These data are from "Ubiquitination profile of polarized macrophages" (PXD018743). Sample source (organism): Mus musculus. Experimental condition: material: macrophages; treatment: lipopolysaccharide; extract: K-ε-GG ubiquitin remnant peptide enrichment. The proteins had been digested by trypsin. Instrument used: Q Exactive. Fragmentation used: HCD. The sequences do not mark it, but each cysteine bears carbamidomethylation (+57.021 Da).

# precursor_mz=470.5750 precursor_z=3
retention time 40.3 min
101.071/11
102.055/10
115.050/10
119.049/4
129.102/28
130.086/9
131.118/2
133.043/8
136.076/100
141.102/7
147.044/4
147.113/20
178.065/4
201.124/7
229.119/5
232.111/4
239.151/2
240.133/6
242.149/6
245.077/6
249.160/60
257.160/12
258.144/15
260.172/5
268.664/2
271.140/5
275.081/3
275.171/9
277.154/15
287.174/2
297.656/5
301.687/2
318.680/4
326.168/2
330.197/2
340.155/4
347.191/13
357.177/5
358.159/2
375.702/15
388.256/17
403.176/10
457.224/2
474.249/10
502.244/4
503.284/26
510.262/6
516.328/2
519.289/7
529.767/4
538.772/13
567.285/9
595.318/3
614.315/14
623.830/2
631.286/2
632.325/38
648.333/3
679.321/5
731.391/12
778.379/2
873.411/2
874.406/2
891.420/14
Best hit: YLK(+114.04)CVEDLQK
ID confidence: 99%
PTMs: a diglycine remnant of ubiquitin on K3
Error: +0.8 ppm
Explained intensity: 77%
Bond coverage: 9 of 9
Order not shown by the fragments: none
Fragment assignments: 101.071 -> imm Q, 102.055 -> imm E, 129.102 -> y1-H2O, 130.086 -> y1-NH3, 133.043 -> imm C(cam), 136.076 -> imm Y, 147.113 -> y1, 201.124 -> internal VE-CO, 229.119 -> internal VE, 242.149 -> internal LQ, 245.077 -> internal ED, 249.160 -> a2, 257.160 -> y2-H2O, 258.144 -> y2-NH3, 275.171 -> y2, 277.154 -> b2, 357.177 -> internal DLQ, 358.159 -> internal EDL, 388.256 -> y3, 403.176 -> internal K(+114.04)C, 502.244 -> internal K(+114.04)CV, 503.284 -> y4, 519.289 -> b3, 567.285 -> y8²⁺, 614.315 -> y5-H2O, 623.830 -> y9²⁺, 631.286 -> internal K(+114.04)CVE, 632.325 -> y5, 679.321 -> b4, 731.391 -> y6, 778.379 -> b5, 873.411 -> y7-H2O, 874.406 -> y7-NH3, 891.420 -> y7